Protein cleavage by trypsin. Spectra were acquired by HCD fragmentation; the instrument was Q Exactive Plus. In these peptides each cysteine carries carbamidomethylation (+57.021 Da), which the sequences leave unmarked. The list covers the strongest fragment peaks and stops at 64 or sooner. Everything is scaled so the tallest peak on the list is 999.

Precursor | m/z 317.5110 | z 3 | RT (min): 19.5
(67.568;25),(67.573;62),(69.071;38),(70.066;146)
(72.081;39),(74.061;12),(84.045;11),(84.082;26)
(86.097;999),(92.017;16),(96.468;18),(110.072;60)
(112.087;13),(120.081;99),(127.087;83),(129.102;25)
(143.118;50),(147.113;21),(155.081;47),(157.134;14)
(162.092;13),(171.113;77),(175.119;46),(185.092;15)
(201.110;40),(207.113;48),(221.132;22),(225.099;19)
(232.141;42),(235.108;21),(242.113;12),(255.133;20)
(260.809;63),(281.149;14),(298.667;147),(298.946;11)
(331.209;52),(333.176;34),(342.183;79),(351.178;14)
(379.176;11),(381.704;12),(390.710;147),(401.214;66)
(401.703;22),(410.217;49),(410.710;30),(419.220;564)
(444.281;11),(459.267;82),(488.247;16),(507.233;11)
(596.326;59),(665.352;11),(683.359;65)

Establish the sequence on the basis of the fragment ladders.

For the precursor at m/z 317.5110 in charge state 3+, the neutral mass is 949.511 Da.

From a start of water plus a proton (19.018), the y ions read from the C-terminal end:
y1 175.119: +156.101 = R
y2 232.141: +57.022 = G
y3 331.209: +99.068 = V
y4 459.267: +128.058 = Q
y5 596.326: +137.059 = H
y6 683.359: +87.033 = S
Between the last y ion and the whole peptide (MH+): 267.16 = an unread stretch

From these steps alone: {267.16}SHQVGR.

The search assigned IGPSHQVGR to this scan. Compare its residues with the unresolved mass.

267.16: IGP, 267.158 by calculation
Calculated mass 949.509 Da; observed 949.511 Da.

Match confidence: 0.99
Annotation:
* 175.119 = y1
* 232.141 = y2
* 331.209 = y3
* 459.267 = y4
* 596.326 = y5
* 298.667 = y5^2
* 683.359 = y6
* 342.183 = y6^2
* 390.710 = y7^2
* 260.809 = y7^3
* 419.220 = y8^2
* 171.113 = b2
* 665.352 = y6-H2O
* 333.176 = y6-H2O^2
* 381.704 = y7-H2O^2
* 410.217 = y8-H2O^2
* 410.710 = y8-NH3^2
* 143.118 = a2
* 127.087 = internal GP-CO
* 155.081 = internal GP
* 185.092 = internal PS
* 225.099 = internal SH
* 242.113 = internal GPS
* 379.176 = internal GPSH
* 70.066 = imm(P)
* 72.081 = imm(V)
* 84.045 = imm(Q-NH3)
* 86.097 = imm(L/I)
* 110.072 = imm(H)
* 112.087 = imm(R-NH3)